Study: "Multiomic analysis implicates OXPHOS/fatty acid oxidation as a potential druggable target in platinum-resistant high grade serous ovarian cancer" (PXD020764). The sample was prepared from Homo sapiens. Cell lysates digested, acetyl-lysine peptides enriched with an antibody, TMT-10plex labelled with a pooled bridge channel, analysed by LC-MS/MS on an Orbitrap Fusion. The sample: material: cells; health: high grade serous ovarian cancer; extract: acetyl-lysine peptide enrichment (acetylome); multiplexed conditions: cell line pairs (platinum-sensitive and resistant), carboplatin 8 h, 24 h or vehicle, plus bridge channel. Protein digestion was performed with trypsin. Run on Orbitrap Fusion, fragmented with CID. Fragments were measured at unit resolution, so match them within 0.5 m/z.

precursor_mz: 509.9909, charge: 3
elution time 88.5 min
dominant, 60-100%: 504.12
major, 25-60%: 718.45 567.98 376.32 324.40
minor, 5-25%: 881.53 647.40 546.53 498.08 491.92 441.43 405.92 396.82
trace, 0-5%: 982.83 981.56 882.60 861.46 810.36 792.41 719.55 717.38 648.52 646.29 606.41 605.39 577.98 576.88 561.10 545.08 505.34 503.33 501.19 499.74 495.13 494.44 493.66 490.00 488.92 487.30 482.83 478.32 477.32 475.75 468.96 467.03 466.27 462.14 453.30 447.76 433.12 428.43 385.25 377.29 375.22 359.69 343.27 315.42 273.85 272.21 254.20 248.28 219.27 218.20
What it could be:
1. [TMT6plex]-IVYLYTK[Acetyl]K[TMT6plex] [0.99]
Molecular formula: C69[13C]8H124N12[15N]2O17; Share of listed intensity explained: 83%; Cleavages seen: 5 of 7; Source protein: Large ribosomal subunit protein eL34 (RPL34, P49207); Measured neutral mass: 1526.951 Da; Residues the ladder does not order: I1-Y3
Ion assignments: y(2) 2+ (273.85) | y(3) 2+ (324.40) | b(4) 2+ (359.69) | y(1) (376.32) | y(1) isotope (377.29) | y(4)-H2O 2+ (396.82) | y(4) 2+ (405.92) | b(5) 2+ (441.43) | y(5)-H2O 2+ (453.30) | b(6)-H2O 2+ (482.83) | b(6) 2+ (491.92) | prec-H2O 3+ (504.12) | y(2) (546.53) | b(7)-H2O 2+ (567.98) | b(7) 2+ (576.88) | b(3) (605.39) | b(3) isotope (606.41) | y(3) (647.40) | y(3) isotope (648.52) | b(4) (718.45) | b(4) isotope (719.55) | b(5) (881.53) | b(5) isotope (882.60)